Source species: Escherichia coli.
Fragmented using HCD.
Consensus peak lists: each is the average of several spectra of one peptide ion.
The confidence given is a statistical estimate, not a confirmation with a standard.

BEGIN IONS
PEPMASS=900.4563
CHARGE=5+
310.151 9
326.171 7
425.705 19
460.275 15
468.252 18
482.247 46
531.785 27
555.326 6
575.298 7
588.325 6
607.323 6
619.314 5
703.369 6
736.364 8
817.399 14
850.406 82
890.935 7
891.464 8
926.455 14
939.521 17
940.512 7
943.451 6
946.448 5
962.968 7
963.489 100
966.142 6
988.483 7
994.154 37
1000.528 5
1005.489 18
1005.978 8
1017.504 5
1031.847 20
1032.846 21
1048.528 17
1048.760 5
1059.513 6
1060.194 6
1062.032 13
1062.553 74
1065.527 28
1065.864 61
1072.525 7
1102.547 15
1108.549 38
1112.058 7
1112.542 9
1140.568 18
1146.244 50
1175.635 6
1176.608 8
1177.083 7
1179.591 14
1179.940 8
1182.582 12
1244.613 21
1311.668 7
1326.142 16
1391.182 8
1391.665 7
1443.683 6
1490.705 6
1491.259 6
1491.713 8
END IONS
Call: ATHPTVENLVLETISLEYHEVLSAAFGHQVEENKHN[Deamidated]ALEK (0.90) or ATHPTVENLVLETISLEYHEVLSAAFGHQVEEN[Deamidated]KHNALEK (0.10)
Mods: deamidation on N36
Formula: C199H309N53O66
Theoretical neutral mass: 4497.2452 Da
Cleavages seen: 20 of 39
Protein match: Hydrogenase-2 small chain (hybO, P69741)
Order not fixed by the main ion series: A1-H3, P4-V6, S15-E17, H19-V21, S23-A24, G27-Q29, V30-H35, A37-K40
Matched peaks (best match): 310.15 [b3], 425.71 [b8 2+], 460.28 [y4], 482.25 [b9 2+], 531.79 [b10 2+], 575.30 [y5], 588.33 [b11 2+], 607.32 [b6], 703.37 [b13 2+], 736.36 [b7], 817.40 [y14 2+], 850.41 [b8], 890.94 [y15 2+], 926.46 [y16 2+], 946.45 [b9-NH3], 963.49 [b9], 994.15 [y26 3+], 1005.49 [y18 2+], 1005.98 [y18 2+ isotope], 1031.85 [y27 3+], 1062.03 [y19 2+], 1062.55 [b10], 1065.53 [y28 3+], 1065.86 [y28 3+ isotope], 1102.55 [y20-H2O 2+], 1108.55 [y29 3+], 1146.24 [y30 3+], 1175.64 [b11], 1179.59 [b21-H2O 2+], 1244.61 [y22 2+], 1311.67 [y11], 1326.14 [y23 2+], 1490.71 [y26 2+]